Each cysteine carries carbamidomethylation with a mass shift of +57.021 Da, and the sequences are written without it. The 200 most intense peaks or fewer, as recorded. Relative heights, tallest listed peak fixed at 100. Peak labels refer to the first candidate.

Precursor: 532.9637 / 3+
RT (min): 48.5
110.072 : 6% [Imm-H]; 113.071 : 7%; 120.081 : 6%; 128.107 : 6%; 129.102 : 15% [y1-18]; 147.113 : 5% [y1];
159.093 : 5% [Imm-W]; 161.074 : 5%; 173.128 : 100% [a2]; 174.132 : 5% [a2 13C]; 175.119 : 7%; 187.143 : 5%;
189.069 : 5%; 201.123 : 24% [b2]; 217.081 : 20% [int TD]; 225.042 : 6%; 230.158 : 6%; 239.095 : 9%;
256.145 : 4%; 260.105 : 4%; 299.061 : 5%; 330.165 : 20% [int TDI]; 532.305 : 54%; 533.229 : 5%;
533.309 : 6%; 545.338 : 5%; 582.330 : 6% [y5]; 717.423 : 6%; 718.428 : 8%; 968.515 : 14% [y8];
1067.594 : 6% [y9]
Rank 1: TVTDIVWTVHLANK
How sure: fairly high
Monoisotopic mass: 1595.8671 Da; Mass error: +1.3 ppm; Backbone bonds with an ion: 5 of 13; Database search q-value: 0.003; Stretches of unproven order: T1-V2, T3-I5, W7-V9, H10-N13

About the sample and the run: Material from Caulobacter vibrioides was analysed. Sample conditions: strain: NA1000 derivative; material: cells; extract: anti-FLAG co-immunoprecipitation after formaldehyde crosslinking. Proteins were proteolysed with trypsin. Instrument: Q Exactive Plus; fragmentation: HCD.